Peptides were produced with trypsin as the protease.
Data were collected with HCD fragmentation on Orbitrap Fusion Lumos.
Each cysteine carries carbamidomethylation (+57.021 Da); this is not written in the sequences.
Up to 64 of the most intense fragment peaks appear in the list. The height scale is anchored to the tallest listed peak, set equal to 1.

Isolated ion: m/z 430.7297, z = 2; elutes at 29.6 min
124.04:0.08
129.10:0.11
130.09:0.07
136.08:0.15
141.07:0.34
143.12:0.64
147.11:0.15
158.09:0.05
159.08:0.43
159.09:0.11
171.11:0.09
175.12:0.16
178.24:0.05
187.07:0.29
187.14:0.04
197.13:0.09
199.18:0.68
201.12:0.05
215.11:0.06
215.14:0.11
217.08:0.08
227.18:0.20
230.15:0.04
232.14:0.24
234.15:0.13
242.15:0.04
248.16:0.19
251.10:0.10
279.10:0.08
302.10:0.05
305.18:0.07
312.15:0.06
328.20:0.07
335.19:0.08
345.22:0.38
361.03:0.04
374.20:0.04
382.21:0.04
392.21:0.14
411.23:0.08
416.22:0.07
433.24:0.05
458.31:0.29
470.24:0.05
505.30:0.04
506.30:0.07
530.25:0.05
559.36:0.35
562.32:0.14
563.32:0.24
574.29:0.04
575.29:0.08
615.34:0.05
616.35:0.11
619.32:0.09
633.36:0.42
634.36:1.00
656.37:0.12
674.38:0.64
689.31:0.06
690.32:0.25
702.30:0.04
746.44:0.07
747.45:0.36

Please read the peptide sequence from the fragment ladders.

Converting the precursor at m/z 430.7297 (2+) to neutral mass gives 859.445 Da.

Beginning at water plus a proton (19.018), read the y ions from the C-terminus:
y1 175.12: +156.10 = R
y2 232.14: +57.02 = G
y3 345.22: +113.08 = L/I
y4 458.31: +113.09 = L/I
y5 559.36: +101.05 = T
y6 674.38: +115.02 = D
Mass difference, last y ion to MH+: 186.07 = a gap, perhaps W, or A + D, or E + G

Take a proton (1.007) as the start and read the b series from the N-terminus:
b 187.07: +186.06 = a gap, perhaps W, or A + D, or E + G
b 302.10: +115.03 = D

So far the sequence reads [gap 186.06]DTLLGR, with masses in place of the unread parts. Any L could be I.

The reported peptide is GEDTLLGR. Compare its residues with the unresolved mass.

- GE: calculated 186.064, observed 186.06
The peptide's calculated mass is 859.440 Da.

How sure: 0.99
Fragment matches: 674.38 [y6], 159.08 [a2], 345.22 [y3], 559.36 [y5], 458.31 [y4], 187.07 [b2], 232.14 [y2], 175.12 [y1], 656.37 [y6-H2O], 328.20 [y3-NH3], 215.11 [y2-NH3], 302.10 [b3], 158.09 [y1-NH3]
Another precursor seems to contribute: ILAGLGTSK/2 at m/z 430.27, with 147.11 [y1], 227.18 [b2], 234.15 [y2], 335.19 [y3], 392.21 [y4], 505.30 [y5], 562.32 [y6], 633.36 [y7], 746.44 [y8]